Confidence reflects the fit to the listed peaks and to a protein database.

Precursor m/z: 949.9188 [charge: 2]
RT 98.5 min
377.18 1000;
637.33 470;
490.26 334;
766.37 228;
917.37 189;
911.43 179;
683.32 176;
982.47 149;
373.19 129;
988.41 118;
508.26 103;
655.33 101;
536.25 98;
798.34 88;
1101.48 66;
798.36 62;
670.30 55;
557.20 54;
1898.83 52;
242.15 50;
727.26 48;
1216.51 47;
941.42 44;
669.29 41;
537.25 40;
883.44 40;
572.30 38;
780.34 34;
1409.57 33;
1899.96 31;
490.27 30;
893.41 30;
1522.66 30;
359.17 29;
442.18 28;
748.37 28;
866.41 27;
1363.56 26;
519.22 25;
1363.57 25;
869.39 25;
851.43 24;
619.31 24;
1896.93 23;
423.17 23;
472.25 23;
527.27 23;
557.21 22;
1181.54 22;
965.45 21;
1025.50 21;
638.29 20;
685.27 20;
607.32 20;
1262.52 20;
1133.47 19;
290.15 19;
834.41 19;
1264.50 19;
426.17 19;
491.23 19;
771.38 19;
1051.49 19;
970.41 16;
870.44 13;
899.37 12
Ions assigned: 290.15 is y(2) +DR | 377.18 is y(3) +S | 490.26 is y(4) +I | 637.33 is y(5) +F | 766.37 is y(6) +E | 917.37 is y(7) +C[+47.9847] | 988.41 is y(8) +A | 1101.48 is y(9) +I | 1216.51 is y(10) +D | 1363.57 is y(11) +F | 242.15 is b(2) +LQ | 373.19 is b(3) +M | 536.25 is b(4) +Y | 683.32 is b(5) +F | 798.34 is b(6) +D | 911.43 is b(7) +I | 982.47 is b(8) +A | 1133.47 is b(9) +C[+47.9847] | 1262.52 is b(10) +E | 1409.57 is b(11) +F | 1522.66 is b(12) +I | 359.17 is y(3)-H2O | 472.25 is y(4)-H2O | 619.31 is y(5)-H2O | 748.37 is y(6)-H2O | 899.37 is y(7)-H2O | 970.41 is y(8)-H2O | 519.22 is b(4)-NH3 | 780.34 is b(6)-H2O | 893.41 is b(7)-H2O | 965.45 is b(8)-NH3 | 508.26 is a(4) | 655.33 is a(5) | 883.44 is a(7) | 941.42 is parent-NH3++ | 1898.83 is parent | 423.17 is internal-QMY | 426.17 is internal-YFD | 442.18 is internal-MYF | 557.21 is internal-MYFD
Candidate: LQMYFDIAC[+47.9847]EFISDR - good, 90%
Mods: trioxidation on C9
Chemical formula: C83H123N19O28S2
Share of listed intensity explained: 85%
Bonds covered: 12 of 14
Observed mass: 1897.823 Da
Residues the ladder does not order: L1-Q2, D14-R15

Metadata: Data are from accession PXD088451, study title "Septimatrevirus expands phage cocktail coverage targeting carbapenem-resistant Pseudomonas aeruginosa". The peptides result from digestion with trypsin. For these measurements the instrument was timsTOF HT.